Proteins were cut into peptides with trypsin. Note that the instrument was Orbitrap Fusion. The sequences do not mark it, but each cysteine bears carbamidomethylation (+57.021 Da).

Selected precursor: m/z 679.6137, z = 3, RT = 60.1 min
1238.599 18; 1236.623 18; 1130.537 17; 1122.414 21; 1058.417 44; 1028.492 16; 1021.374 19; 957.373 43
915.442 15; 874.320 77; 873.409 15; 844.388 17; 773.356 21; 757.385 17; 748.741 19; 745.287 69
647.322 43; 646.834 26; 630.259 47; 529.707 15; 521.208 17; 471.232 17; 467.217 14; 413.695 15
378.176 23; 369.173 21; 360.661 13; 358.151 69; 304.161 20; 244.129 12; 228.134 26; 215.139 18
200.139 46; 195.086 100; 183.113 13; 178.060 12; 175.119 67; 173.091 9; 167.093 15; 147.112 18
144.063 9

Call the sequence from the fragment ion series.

The precursor, m/z 679.6137 with charge state 3+, has neutral mass 2035.819 Da.

y series | from C-terminus | start H2O + H+ (19.018):
y1 175.119: +156.101 = R
y2 304.161: +129.042 = E
y3 467.217: +163.056 = Y
y4 630.259: +163.042 = M(+31.99)
y5 745.287: +115.028 = D
y6 874.320: +129.033 = E
y7 1021.374: +147.054 = M(+15.99)
y8 1122.414: +101.040 = T
MH+ exceeds the last y ion by 914.41, corresponding to a gap (residues unknown)

b ladder, read from the N-terminal end, beginning with a proton (1.007):
b2 195.086: +194.079 = a gap that may be G + H (this step gives no order)
b3 358.151: +163.065 = Y
b4 471.232: +113.081 = L/I
b(n) 773.356: +302.124 = a gap (residues unknown)
b(n) 844.388: +71.032 = A
b(n) 915.442: +71.054 = A

Together the steps give [194.079 Da]YL[302.124 Da]AATM(ox)EDM(diox)YER, with each open stretch written as its mass. L = Leu or Ile.

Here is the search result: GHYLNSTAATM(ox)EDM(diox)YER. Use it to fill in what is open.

194.079 Da is GH, whose residues add up to 194.080.
302.124 Da is NST, whose residues add up to 302.123.
Calculated mass 2035.825 Da; observed 2035.819 Da.

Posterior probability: 0.90
Assignments: a2 (167.093); internal TA (173.091); y1 (175.119); b2 (195.086); internal LN-CO (200.139); internal LN (228.134); internal TAA (244.129); y2 (304.161); b3 (358.151); b7-H2O 2+ (378.176); b8-H2O 2+ (413.695); y3 (467.217); b4 (471.232); y4 (630.259); y5 (745.287); b7 (773.356); b8 (844.388); y6 (874.320); b9 (915.442); y7 (1021.374); y8 (1122.414)